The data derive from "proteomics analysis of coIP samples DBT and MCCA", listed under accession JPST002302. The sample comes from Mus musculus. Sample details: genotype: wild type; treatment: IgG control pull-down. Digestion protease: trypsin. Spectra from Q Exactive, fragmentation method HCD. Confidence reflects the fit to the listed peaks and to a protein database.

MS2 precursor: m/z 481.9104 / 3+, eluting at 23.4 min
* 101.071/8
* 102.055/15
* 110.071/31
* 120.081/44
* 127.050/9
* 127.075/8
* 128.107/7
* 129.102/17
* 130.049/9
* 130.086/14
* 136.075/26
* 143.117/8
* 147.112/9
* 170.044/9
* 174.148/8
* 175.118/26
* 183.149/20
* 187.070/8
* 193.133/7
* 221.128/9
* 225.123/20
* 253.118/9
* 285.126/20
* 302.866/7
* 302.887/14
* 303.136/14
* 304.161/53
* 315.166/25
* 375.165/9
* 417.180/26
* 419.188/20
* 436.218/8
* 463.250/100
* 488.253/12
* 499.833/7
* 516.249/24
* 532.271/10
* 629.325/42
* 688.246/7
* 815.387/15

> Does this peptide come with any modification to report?
Yes; acetylation on the N-terminus and oxidation on M2.

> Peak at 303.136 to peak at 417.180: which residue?
Difference 114.044, in line with asparagine (N) (residue mass 114.043).

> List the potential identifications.
[+42.0106]-IM[+15.9949]NVIGEPIDER (0.90)

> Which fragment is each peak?
102.055 → imm E
128.107 → a1
175.118 → y1
285.126 → b2-H2O
303.136 → b2
304.161 → y2
315.166 → y5^2
417.180 → b3
419.188 → y3
488.253 → a4
516.249 → b4
532.271 → y4
629.325 → b5
815.387 → b7

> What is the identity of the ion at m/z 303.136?
The peak at m/z 303.136 is assigned to b2, which represents the first 2 residues (IM), charge 1+.